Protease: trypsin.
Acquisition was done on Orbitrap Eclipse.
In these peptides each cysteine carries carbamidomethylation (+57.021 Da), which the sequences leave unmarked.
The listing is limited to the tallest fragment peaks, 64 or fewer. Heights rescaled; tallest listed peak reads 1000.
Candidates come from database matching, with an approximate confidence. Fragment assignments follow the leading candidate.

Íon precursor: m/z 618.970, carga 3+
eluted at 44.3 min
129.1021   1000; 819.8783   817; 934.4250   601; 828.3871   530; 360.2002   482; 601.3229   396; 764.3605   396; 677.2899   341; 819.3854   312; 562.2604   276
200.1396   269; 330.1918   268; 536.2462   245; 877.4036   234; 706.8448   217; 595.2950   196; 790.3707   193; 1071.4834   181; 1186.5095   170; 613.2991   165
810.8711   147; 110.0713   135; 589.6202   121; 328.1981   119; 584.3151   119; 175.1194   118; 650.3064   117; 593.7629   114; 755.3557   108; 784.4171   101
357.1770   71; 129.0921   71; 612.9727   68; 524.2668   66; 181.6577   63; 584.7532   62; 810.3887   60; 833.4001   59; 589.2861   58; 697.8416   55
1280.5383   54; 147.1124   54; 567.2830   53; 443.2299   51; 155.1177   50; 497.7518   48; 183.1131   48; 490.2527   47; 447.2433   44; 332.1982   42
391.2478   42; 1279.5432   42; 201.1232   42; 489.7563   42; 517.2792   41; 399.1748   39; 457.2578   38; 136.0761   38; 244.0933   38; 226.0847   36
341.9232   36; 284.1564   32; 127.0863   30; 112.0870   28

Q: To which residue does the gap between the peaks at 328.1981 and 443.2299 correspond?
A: A gap of 115.0318 fits aspartate (D), residue mass 115.0269.

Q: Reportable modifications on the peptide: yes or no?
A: The answer is no.

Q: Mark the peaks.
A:
- imm. H, 110.07
- imm. R-NH3, 112.09
- y1+, 175.12
- b2-NH3+, 183.11
- b2+, 200.14
- SI internal, 201.12
- QD internal, 244.09
- b3+, 328.20
- QDL internal, 357.18
- y3+, 360.20
- b4+, 443.23
- b9++, 489.76
- b10-H2O++, 524.27
- y10++, 536.25
- y5+, 562.26
- y11-H2O++, 584.75
- y11++, 593.76
- y16+++, 595.30
- p-H2O+++, 612.97
- p-NH3+++, 613.30
- y12++, 650.31
- y6+, 677.29
- y13-H2O++, 697.84
- y13++, 706.84
- y14-H2O++, 755.36
- y14++, 764.36
- b7+, 784.42
- y7+, 790.37
- y15-H2O++, 819.39
- y15-NH3++, 819.88
- y15++, 828.39
- y8+, 877.40
- y9+, 934.43
- y10+, 1071.48
- y11+, 1186.51

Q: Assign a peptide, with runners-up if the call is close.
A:
* AKQDLLDHGSIDSDGQR: 99%